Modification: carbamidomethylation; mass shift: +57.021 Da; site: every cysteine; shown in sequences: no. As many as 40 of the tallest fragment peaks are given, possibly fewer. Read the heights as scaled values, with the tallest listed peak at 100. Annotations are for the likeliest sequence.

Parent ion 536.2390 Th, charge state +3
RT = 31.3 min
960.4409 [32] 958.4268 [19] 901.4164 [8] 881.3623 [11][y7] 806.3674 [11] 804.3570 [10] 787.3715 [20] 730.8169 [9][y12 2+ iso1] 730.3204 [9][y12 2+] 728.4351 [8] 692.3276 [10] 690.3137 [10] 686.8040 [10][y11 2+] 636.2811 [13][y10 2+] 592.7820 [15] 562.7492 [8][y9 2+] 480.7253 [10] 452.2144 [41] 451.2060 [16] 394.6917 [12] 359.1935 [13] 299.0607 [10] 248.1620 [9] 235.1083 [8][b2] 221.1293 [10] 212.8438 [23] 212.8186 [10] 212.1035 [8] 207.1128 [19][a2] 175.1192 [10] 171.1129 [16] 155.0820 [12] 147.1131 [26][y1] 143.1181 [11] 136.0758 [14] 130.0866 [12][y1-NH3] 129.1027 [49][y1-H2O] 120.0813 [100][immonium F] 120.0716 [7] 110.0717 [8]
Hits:
* FSTFDKDQDNFDK (99%)
Modified residues: none; Molecular formula: C71H99N17O26; Share of listed intensity explained: 42%; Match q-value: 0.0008; Neutral mass: 1605.695 Da; Stretches of unproven order: D5-K6, D7-D12

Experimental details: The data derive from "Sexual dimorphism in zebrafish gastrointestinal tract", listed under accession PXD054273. The sample was prepared from Danio rerio. Sample details: material: gastrointestinal tract. Protease for the digest: trypsin. MS/MS on Q Exactive HF, fragmentation by HCD.